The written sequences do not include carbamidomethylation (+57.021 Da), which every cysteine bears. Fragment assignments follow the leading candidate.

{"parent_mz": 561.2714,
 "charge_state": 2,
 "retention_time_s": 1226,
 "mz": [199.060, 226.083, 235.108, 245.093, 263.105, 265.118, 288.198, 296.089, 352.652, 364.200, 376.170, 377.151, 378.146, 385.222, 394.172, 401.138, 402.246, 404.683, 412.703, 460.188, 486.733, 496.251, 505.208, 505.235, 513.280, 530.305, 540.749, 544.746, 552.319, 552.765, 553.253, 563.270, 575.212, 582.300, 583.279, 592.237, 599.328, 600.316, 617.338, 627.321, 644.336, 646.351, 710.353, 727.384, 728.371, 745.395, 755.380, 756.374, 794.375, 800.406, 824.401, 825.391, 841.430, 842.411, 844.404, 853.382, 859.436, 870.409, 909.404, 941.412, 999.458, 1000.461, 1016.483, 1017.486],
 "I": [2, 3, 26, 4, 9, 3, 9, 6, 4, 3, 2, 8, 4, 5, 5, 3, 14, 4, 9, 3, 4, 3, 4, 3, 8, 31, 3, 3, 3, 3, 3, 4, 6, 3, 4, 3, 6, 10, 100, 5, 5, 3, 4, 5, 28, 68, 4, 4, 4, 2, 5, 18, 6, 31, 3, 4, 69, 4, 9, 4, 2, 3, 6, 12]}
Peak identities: y2 (288.198) | y3 (402.246) | y4 (530.305) | y5 (617.338) | y6 (745.395) | y7 (859.436) | b2 (263.105) | b3 (377.151) | b4 (505.208) | b5 (592.237) | y3-NH3 (385.222) | y4-NH3 (513.280) | y5-H2O (599.328) | y5-NH3 (600.316) | y6-H2O (727.384) | y6-NH3 (728.371) | y6-H2O(2+) (364.200) | y7-H2O (841.430) | y7-NH3 (842.411) | b2-H2O (245.093) | b5-NH3 (575.212) | a2 (235.108) | precursor-NH3(2+) (552.765)
Proposed sequence: DFNQSQNLR
Confidence: 99%
Other possibilities: none
Formula: C46H72N16O17 | Theoretical neutral mass: 1120.5261 Da | Error: +1.9 ppm | Matched intensity: 72% | Cleavages seen: 6 of 8 | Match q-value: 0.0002 | Measured neutral mass: 1120.528 Da | Residues the ladder does not order: D1-F2, L8-R9

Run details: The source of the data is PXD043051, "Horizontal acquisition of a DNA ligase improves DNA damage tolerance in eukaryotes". This one is from Adineta vaga. The sample: material: whole animal soluble protein extract. The sample was digested using trypsin. MS/MS acquired on timsTOF Pro.